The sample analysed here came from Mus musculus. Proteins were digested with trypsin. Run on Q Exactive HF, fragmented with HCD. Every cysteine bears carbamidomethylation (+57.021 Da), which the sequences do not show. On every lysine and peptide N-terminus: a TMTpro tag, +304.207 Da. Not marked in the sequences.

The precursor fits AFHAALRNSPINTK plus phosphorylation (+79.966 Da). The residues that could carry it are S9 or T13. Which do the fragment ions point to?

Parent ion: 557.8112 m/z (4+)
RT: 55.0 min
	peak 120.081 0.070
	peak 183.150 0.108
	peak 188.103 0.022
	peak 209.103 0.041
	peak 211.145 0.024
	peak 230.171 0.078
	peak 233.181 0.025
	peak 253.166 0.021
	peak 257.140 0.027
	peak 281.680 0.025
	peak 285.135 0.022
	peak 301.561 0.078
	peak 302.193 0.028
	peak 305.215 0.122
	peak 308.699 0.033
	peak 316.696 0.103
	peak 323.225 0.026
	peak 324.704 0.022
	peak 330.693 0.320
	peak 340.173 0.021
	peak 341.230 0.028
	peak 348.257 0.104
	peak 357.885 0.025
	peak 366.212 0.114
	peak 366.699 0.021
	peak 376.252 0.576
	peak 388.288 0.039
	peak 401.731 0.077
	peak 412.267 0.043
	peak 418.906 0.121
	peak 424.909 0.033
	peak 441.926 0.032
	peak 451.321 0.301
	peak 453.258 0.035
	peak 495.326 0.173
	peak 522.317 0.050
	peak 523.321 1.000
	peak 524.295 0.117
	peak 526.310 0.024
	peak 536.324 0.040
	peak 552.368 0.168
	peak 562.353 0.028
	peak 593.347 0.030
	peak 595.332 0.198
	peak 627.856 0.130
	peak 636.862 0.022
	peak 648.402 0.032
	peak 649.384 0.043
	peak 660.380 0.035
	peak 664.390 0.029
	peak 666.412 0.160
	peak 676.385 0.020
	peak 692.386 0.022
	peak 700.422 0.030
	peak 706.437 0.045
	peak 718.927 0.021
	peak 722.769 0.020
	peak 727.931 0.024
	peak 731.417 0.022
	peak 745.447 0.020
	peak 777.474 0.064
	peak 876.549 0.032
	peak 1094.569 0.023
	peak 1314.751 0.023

y2 at 552.368, y3 at 666.412 and y5 at 876.549 can be explained by S9 but not by T13. The peptide is AFHAALRNS[+79.9663]PINTK, with the modification on S9.

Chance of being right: 0.99
Fragment assignments: b2 = 523.321; b1 = 376.252; b3++ = 330.693; y1 = 451.321; a2 = 495.326; y2 = 552.368; y3 = 666.412; b9-H3PO4++ = 627.856; tag ion = 305.215; b4++ = 366.212; internal PI-CO = 183.150; a1 = 348.257; b5++ = 401.731; immonium F = 120.081; y3-NH3 = 649.384; internal AALR = 412.267; internal HA = 209.103; b7++ = 536.324; b3 = 660.380; y5 = 876.549; y3-H2O = 648.402; y10-H3PO4++ = 700.422; b8++ = 593.347; internal ALR = 341.230; internal FH-CO = 257.140; b7+++ = 357.885; internal PI = 211.145; b4 = 731.417; internal FH = 285.135; y3-H2O++ = 324.704; b10-H3PO4++ = 676.385